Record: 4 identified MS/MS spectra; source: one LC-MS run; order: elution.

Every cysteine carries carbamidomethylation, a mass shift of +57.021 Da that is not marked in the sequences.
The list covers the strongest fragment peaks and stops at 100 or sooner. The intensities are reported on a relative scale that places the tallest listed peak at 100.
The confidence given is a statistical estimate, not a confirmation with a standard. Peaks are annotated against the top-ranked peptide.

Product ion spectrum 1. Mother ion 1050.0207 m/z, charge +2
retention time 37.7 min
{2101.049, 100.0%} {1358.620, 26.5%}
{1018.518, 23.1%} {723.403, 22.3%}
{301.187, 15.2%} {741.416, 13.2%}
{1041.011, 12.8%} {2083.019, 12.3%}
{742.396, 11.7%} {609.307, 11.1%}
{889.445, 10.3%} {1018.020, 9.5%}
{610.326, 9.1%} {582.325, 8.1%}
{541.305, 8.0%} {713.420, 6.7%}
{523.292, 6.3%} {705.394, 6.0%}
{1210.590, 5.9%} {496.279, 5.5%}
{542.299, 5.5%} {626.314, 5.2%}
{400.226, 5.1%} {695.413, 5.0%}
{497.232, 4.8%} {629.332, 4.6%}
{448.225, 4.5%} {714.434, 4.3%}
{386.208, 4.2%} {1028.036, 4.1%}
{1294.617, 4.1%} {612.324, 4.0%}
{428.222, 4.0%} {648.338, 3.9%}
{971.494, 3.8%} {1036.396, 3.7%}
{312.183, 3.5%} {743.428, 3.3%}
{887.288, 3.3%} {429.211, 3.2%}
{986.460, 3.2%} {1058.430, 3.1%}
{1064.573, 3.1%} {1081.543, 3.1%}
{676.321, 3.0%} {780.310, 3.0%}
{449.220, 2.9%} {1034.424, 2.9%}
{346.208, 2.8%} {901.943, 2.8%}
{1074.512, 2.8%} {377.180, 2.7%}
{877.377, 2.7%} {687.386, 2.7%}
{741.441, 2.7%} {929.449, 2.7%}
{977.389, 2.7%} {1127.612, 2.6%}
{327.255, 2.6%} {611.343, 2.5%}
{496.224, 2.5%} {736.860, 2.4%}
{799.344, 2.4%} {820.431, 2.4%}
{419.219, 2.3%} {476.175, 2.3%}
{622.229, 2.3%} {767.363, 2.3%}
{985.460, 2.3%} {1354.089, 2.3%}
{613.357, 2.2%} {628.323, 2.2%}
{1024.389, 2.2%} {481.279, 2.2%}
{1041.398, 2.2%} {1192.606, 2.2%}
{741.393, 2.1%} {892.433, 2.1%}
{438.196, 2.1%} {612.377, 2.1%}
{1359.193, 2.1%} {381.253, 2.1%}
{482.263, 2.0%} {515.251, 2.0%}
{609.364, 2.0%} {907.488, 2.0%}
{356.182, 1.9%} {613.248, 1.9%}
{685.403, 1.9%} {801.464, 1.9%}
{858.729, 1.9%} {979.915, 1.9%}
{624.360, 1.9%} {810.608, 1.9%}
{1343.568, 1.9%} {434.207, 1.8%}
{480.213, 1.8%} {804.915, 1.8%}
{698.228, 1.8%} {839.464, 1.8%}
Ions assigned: 301.187 [y3+ +PGK], 448.225 [y4+ +M[+15.9949]], 648.338 [y6+ +SI], 889.445 [y9+ +PGS], 1358.620 [y13+], 929.449 [y18++], 428.222 [b5+], 541.305 [b6+ +L], 628.323 [b7+ +S], 741.416 [b8+ +L], 1081.543 [b11+ +PEN], 1210.590 [b12+ +E], 892.433 [y17-NH3++], 523.292 [b6-H2O+], 610.326 [b7-H2O+], 723.403 [b8-H2O+], 1192.606 [b12-H2O+], 713.420 [a8+], 1018.020 [precursor-CH4SO++], 1041.011 [precursor-H2O++]
Candidate sequences:
1) AGLGELSLPENEPGSSIM[+15.9949]PGK (99%)
Bonds covered: 10 of 20
Precursor neutral mass: 2098.027 Da

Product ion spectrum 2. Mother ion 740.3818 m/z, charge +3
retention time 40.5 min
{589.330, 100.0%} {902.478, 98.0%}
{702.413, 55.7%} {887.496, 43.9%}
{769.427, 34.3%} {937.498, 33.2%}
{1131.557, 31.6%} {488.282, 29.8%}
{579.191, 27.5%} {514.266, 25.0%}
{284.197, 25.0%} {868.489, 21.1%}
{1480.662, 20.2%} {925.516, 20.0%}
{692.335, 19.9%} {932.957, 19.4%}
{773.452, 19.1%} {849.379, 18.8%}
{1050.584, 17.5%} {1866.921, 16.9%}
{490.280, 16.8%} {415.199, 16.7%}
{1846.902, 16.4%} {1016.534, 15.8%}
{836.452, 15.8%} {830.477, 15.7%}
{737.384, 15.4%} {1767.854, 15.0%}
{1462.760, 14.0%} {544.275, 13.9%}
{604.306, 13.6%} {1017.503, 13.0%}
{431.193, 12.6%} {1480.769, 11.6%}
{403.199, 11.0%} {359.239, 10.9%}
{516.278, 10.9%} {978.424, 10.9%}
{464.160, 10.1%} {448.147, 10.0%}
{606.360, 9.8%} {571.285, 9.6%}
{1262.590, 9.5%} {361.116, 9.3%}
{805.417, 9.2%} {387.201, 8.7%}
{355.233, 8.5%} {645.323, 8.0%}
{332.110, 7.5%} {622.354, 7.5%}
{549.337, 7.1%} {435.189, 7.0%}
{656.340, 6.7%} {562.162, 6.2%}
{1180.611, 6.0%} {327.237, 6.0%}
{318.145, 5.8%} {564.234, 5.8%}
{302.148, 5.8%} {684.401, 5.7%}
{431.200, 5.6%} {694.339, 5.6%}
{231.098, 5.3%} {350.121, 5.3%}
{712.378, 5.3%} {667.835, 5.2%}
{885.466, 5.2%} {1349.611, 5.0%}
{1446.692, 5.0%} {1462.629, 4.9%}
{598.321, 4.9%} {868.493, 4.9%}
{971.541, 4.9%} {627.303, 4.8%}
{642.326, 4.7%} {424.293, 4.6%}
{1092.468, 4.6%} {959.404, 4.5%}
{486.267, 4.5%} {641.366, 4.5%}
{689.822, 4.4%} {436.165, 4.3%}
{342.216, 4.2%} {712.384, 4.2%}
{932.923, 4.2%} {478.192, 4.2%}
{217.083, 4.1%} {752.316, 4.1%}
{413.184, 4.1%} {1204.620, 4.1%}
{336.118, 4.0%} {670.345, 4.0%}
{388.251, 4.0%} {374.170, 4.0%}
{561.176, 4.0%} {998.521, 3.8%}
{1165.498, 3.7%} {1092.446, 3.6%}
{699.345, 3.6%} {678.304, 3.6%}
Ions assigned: 359.239 [y3+ +AIR], 488.282 [y4+ +E], 589.330 [y5+ +T], 702.413 [y6+ +L], 773.452 [y7+ +A], 830.477 [y8+ +G], 887.496 [y9+ +G], 1016.534 [y10+ +E], 1131.557 [y11+ +D], 1767.854 [y17+], 932.957 [y18++ +P], 284.197 [b3+ +LIG], 355.233 [b4+ +A], 549.337 [b6+ +PP], 606.360 [b7+ +G], 769.427 [b8+ +Y], 868.493 [b9+ +V], 925.516 [b10+ +G], 1446.692 [b15+], 342.216 [y3-NH3+], 684.401 [y6-H2O+], 998.521 [y10-H2O+], 1846.902 [y18-H2O+], 327.237 [a4+], 318.145 [internal-PGY], 336.118 [internal-GYD], 415.199 [internal-PPGY], 435.189 [internal-VGYD], 514.266 [internal-PPGYV], 571.285 [internal-PPGYVG]
Candidate sequences:
1) LIGAPPGYVGYDEGGALTEAIR (99%)
Bonds covered: 17 of 21
Precursor neutral mass: 2218.124 Da
Probable second peptide in the scan: MSMNDPLSDMIAR (2+), giving 350.121 [b3+], 464.160 [b4+], 490.280 [y4+], 579.191 [b5+], 692.335 [y6+], 805.417 [y7+], 902.478 [y8+], 1017.503 [y9+], 1262.590 [y11+], 1349.611 [y12+]

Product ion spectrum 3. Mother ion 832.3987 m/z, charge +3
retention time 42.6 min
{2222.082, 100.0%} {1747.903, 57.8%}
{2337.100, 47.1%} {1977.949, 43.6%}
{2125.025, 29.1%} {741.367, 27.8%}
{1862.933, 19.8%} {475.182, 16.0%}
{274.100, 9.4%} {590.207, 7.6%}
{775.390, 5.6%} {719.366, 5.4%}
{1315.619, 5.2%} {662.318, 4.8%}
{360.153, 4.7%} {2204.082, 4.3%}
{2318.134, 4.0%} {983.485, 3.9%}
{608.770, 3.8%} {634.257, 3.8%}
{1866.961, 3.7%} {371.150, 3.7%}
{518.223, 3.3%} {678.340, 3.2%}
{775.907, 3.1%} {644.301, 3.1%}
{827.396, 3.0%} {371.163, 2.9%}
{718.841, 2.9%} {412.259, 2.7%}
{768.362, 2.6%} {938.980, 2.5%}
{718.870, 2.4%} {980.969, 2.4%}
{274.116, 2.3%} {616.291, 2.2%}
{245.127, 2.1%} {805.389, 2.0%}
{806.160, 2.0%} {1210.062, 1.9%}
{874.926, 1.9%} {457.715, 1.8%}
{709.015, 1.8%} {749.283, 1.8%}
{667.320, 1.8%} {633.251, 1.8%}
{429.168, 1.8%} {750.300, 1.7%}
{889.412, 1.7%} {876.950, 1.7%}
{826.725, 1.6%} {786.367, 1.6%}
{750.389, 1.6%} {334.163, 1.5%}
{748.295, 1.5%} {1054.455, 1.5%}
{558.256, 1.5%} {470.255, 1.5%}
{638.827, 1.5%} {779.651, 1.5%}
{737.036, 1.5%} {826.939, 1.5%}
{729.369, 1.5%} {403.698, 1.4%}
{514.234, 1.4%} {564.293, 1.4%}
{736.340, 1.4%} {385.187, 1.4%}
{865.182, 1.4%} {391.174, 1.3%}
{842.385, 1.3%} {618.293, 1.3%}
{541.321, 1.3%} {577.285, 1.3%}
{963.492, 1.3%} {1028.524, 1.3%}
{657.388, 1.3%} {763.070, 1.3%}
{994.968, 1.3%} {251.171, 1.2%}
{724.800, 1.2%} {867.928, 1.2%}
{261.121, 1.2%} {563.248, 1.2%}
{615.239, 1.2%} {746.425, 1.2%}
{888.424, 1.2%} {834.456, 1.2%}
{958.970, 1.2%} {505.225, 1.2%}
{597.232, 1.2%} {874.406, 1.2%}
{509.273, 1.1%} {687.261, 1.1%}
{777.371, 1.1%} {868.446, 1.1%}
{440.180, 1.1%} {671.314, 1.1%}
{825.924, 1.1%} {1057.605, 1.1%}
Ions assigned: 805.389 [y6+], 662.318 [y11++], 718.870 [y12++ +L], 775.390 [y13++ +I], 825.924 [y14++ +T], 1747.903 [y15+ +P], 1862.933 [y16+ +D], 1977.949 [y17+ +D], 2125.025 [y18+ +F], 2222.082 [y19+ +P], 741.367 [y19+++], 2337.100 [y20+ +D], 274.100 [b3+ +SAD], 371.150 [b4+ +P], 518.223 [b5+ +F], 633.251 [b6+ +D], 558.256 [y4-NH3+], 980.969 [y17-NH3++], 2204.082 [y19-H2O+], 615.239 [b6-H2O+], 826.725 [precursor-NH3+++], 245.127 [internal-PF], 360.153 [internal-DPF], 475.182 [internal-DPFD]
Candidate sequences:
1) SADPFDDPTILGNYLATEEDRR (99%)
Bonds covered: 11 of 21
Precursor neutral mass: 2494.174 Da

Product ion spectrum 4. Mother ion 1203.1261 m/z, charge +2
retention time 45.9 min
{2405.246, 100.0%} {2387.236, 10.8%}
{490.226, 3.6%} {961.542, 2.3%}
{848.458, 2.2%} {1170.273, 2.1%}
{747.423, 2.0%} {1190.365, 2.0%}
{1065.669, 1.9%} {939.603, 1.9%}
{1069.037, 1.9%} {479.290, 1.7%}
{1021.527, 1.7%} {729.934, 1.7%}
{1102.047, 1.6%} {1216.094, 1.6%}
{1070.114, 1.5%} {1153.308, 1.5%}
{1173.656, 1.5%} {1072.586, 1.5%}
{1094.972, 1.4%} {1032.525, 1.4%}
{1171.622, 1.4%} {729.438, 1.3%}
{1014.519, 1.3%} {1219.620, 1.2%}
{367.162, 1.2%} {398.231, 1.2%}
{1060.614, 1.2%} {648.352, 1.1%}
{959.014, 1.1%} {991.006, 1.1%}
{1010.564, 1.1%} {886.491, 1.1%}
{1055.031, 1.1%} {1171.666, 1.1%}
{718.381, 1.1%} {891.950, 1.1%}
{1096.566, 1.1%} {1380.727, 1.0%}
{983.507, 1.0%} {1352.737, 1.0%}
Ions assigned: 648.352 [y5+], 747.423 [y6+ +V], 848.458 [y7+ +T], 961.542 [y8+ +L], 1060.614 [y9+ +V], 490.226 [b5+]
Candidate sequences:
1) LTGAM[+15.9949]PEGATATDLVLTVTQMLR (90%)
Bonds covered: 6 of 22
Precursor neutral mass: 2404.238 Da

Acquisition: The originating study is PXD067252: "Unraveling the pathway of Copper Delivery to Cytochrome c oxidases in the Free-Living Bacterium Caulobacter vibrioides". The sample was obtained from Caulobacter vibrioides NA1000. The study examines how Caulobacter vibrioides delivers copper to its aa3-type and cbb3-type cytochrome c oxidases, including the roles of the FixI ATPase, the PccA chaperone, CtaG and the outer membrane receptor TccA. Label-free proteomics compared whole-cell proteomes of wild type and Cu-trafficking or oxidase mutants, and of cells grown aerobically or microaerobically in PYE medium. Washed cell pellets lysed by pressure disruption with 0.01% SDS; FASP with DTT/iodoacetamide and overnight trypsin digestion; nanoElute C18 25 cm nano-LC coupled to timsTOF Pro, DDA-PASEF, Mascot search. Recorded for this sample: strain: NA1000; material: whole cells. Protease for the digest: trypsin. Source instrument: timsTOF Pro.